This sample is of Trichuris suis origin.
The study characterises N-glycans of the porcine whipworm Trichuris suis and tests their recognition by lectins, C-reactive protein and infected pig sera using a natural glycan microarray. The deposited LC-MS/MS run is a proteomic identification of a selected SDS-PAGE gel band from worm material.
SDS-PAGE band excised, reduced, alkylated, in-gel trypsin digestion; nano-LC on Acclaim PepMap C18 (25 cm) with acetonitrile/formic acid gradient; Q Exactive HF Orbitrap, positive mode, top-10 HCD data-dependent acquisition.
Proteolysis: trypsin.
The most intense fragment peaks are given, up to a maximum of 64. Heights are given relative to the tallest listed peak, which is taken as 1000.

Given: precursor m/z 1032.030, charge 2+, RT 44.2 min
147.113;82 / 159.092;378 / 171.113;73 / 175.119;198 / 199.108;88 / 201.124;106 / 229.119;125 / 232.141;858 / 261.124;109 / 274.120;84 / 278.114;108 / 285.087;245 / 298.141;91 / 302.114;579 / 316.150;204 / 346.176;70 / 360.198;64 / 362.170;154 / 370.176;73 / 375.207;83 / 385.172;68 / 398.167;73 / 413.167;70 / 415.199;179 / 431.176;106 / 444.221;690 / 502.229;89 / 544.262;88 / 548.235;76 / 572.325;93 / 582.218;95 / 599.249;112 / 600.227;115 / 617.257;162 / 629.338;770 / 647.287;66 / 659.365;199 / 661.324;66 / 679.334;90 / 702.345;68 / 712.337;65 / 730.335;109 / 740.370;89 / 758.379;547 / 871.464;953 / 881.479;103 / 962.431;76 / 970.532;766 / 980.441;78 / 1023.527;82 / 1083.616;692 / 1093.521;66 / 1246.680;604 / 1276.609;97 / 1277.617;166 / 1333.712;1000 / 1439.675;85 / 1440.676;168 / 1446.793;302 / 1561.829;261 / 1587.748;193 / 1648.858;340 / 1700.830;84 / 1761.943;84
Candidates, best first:
- WDLSDLSYLVLEGKPDGR (prob. 0.99)
Monoisotopic mass: 2062.0371 Da; Intensity explained: 78%; Bond coverage: 14 of 17; Protein match: Strictosidine synthase conserved region domain-containing protein (M513_07435, A0A085NCC8); Measured neutral mass: 2062.045 Da; Order not shown by the fragments: W1-D2, G13-K14, P15-D16
Assigned peaks: 175.119 y1+, 232.141 y2+, 444.221 y4+, 629.338 y6+, 758.379 y7+, 871.464 y8+, 970.532 y9+, 1083.616 y10+, 1246.680 y11+, 1333.712 y12+, 1446.793 y13+, 1561.829 y14+, 1648.858 y15+, 1761.943 y16+, 881.479 y16++, 302.114 b2+, 415.199 b3+, 502.229 b4+, 617.257 b5+, 730.335 b6+, 980.441 b8+, 1093.521 b9+, 740.370 y7-H2O+, 599.249 b5-H2O+, 712.337 b6-H2O+, 962.431 b8-H2O+, 274.120 a2+, 702.345 a6+, 201.124 int LS, 229.119 int DL, 298.141 int DLS-H2O, 316.150 int DLS, 431.176 int DLSD, 159.092 Imm-W